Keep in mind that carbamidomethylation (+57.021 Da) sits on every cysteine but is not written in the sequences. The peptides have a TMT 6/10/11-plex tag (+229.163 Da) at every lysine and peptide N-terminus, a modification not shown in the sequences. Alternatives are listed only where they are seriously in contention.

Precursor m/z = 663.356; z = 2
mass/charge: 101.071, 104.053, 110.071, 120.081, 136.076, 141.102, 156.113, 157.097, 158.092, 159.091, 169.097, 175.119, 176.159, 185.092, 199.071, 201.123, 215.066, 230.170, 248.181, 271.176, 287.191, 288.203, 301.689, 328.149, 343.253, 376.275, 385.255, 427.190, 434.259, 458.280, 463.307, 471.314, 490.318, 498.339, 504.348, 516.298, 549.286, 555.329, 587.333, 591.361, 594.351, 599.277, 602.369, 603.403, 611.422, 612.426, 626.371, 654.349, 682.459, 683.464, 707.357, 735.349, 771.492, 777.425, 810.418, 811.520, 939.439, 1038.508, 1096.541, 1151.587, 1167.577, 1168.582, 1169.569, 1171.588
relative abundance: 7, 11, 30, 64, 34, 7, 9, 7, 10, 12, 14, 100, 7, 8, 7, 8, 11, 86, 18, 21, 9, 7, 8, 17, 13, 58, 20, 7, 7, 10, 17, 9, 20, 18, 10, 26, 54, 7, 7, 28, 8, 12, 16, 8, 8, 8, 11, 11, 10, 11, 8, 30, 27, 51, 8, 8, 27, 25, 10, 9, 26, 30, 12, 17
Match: GFDGEFGVIR
ID confidence: near certain
PTMs: only the fixed ones | Elemental formula: C58[13C]4H93N14[15N]O17 | Theoretical neutral mass: 1324.6978 Da | Bonds covered: 7 of 9 | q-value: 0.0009 | Specificity: one end was not made by the enzyme | Residues whose order the peaks leave open: G4-E5, F6-G7
Fragment annotation:
175.119	y1
288.203	y2
591.361	y5
777.425	y7
287.191	b1
434.259	b2
549.286	b3
735.349	b5
939.439	b7
1038.508	b8
1151.587	b9
158.092	y1-NH3
271.176	y2-NH3
707.357	a5
654.349	precursor-H2O^2
120.081	F immonium
230.170	intact tag

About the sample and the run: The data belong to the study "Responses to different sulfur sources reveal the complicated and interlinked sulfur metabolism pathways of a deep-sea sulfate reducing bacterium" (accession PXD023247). The material is from Oceanidesulfovibrio marinus. The sample: run type: fraction series; strain: CS1; material: cells. Cleavage enzyme: trypsin. Mass spectrometer Q Exactive Plus, fragmentation HCD.